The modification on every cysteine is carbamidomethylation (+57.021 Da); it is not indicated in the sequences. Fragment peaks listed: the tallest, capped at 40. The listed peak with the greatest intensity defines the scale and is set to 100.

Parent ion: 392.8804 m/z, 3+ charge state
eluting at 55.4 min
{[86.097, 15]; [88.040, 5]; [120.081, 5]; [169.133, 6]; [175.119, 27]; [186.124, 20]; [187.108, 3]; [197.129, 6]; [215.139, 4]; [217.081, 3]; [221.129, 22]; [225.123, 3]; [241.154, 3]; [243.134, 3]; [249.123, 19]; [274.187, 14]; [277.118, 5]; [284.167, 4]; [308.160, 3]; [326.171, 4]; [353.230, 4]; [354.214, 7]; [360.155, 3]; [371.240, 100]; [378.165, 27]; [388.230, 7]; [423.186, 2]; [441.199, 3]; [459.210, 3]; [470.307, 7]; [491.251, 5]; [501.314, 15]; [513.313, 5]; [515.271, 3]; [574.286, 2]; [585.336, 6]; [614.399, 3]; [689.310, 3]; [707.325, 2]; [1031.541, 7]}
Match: TFELTDVPVR 0.99
Modified residues: none
Theoretical neutral mass: 1175.6186 Da
Mass error: +0.6 ppm
Share of listed intensity explained: 85%
Protein match: Coatomer subunit beta' (SMACR_03013, A0A8S8ZFS9)
Species: Sordaria macrospora
Measured neutral mass: 1175.619 Da
Order taken from the database: T1-F2
Interpreted peaks: 86.097 [L/I immonium], 88.040 [D immonium], 120.081 [F immonium], 169.133 [int(VP-CO)], 175.119 [y1], 186.124 [y3²⁺], 197.129 [int(VP)], 215.139 [int(LT)], 217.081 [int(TD)], 221.129 [a2], 225.123 [int(EL-H2O)], 243.134 [int(EL)], 249.123 [b2], 274.187 [y2], 277.118 [int(FE)], 284.167 [y5-H2O²⁺], 353.230 [y3-H2O], 354.214 [y3-NH3], 360.155 [b3-H2O], 371.240 [y3], 378.165 [b3], 459.210 [int(ELTD)], 470.307 [y4], 491.251 [b4], 574.286 [b5-H2O], 585.336 [y5], 689.310 [b6-H2O], 707.325 [b6]

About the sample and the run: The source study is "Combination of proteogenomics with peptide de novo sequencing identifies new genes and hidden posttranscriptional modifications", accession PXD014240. The specimen is from Sordaria macrospora. Sample details: strain: R19027 (wild type); genotype: wild type; genome: PRJNA391581; material: mycelium; time: 7 days; medium: BMM liquid medium; method: trypsin digestion, pH 8. Enzymatic digestion was performed using trypsin.